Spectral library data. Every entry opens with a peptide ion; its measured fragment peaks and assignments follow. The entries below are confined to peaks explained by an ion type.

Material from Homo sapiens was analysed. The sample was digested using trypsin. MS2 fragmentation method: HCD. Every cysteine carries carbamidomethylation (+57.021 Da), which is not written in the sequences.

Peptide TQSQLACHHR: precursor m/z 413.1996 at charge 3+
101.072 154 imm. Q
110.072 291 imm. H
133.043 45 imm. C(cam)
175.119 403 y1
198.088 35 QS-H2O internal
212.103 117 b2-H2O
216.098 601 QS internal
230.114 340 b2
275.126 27 HH internal
305.138 100 y4(2+)
312.178 303 y2
329.182 115 SQL internal
340.655 244 y5(2+)
397.198 352 y6(2+)
407.197 58 precursor-H2O(3+)
449.236 280 y3
452.712 191 y7-NH3(2+)
461.227 92 y7(2+)
495.738 107 y8-H2O(2+)
504.743 999 y8(2+)
559.767 168 y9-H2O(2+)
560.260 602 y9-NH3(2+)
568.772 36 y9(2+)
609.268 534 y4
663.277 31 y5-NH3
680.305 699 y5
793.390 693 y6
Match probability: 0.99

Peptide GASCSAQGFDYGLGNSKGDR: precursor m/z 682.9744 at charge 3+
101.072 572 a2
120.082 305 imm. F
129.067 476 b2
131.082 173 AS-CO internal
133.044 400 imm. C(cam)
136.077 487 imm. Y
159.077 149 AS internal
175.120 368 y1
186.089 126 QG internal
198.089 249 b3-H2O
200.105 103 AQ internal
216.100 269 b3
220.076 141 SC-CO internal
248.072 423 SC internal
287.137 123 SAQ internal
301.098 118 ASC-H2O internal
319.108 121 ASC internal
333.156 172 QGF internal
335.105 110 SCS internal
347.169 243 y3
358.121 118 b4-H2O
445.154 101 b5-H2O
452.239 234 y9(2+)
516.190 115 b6-H2O
533.772 356 y10(2+)
562.293 147 y5
591.287 275 y11(2+)
664.817 188 y12(2+)
676.336 213 y6
693.330 999 y13(2+)
733.364 715 y7
748.355 199 y14-H2O(2+)
748.850 702 y14-NH3(2+)
757.358 426 y14(2+)
792.878 532 y15(2+)
827.889 144 y16-NH3(2+)
836.395 982 y16(2+)
846.451 237 y8
903.469 680 y9
916.405 257 y17(2+)
959.927 155 y18(2+)
1066.536 430 y10
1181.562 284 y11
1385.656 221 y13
Match probability: 0.99